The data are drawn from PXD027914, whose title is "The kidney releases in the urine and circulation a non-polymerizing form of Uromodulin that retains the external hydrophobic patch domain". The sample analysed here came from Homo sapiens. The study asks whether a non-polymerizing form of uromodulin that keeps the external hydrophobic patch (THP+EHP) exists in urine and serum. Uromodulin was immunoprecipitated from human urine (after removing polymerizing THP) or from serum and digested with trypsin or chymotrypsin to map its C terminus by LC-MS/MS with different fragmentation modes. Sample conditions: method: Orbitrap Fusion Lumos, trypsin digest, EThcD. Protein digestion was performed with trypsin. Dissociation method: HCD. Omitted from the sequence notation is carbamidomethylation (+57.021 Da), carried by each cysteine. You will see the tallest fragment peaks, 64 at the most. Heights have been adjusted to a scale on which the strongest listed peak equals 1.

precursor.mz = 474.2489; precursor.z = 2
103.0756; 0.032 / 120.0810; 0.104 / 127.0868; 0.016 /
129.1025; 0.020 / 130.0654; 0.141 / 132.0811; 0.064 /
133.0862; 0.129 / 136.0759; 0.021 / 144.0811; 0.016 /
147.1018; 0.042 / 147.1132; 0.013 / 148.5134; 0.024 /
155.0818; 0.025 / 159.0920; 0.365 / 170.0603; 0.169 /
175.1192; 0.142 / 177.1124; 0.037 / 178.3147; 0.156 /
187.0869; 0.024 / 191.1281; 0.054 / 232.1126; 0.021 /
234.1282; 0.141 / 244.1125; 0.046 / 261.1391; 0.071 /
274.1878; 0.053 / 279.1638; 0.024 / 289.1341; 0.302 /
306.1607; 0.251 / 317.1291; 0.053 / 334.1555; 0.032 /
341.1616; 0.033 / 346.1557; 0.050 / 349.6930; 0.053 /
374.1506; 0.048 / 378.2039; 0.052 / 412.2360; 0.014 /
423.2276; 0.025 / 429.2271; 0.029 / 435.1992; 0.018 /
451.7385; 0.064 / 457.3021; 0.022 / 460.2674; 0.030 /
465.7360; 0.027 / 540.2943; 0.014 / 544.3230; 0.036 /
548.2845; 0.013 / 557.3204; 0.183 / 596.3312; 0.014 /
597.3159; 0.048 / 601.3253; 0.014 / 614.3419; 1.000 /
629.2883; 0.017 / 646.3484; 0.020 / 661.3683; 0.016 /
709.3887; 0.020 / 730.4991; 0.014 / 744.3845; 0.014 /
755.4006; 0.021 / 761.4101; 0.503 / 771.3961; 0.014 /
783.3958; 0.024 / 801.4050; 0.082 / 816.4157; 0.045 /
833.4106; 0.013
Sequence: WFGPWVR
How sure: confident
PTMs: none
Elemental formula: C49H62N12O8
Mass error: +2.0 ppm
Share of listed intensity explained: 55%
Protein: Vasorin (VASN, Q6EMK4)
Protein positions: 308-314
Species: Homo sapiens
Neutral mass: 946.483 Da
Cleavage: one end was not made by the enzyme
Order not shown by the fragments: none
Labelled peaks:
y1	175.1192
y2	274.1878
y3	460.2674
y4	557.3204
y4(2+)	279.1638
y5	614.3419
y6	761.4101
b2	334.1555
y4-NH3	540.2943
y5-NH3	597.3159
y6-NH3	744.3845
a2	306.1607
parent-NH3(2+)	465.7360
internal GP-CO	127.0868
internal GP	155.0818
internal GPW	341.1616
immonium F	120.0810
immonium W	159.0920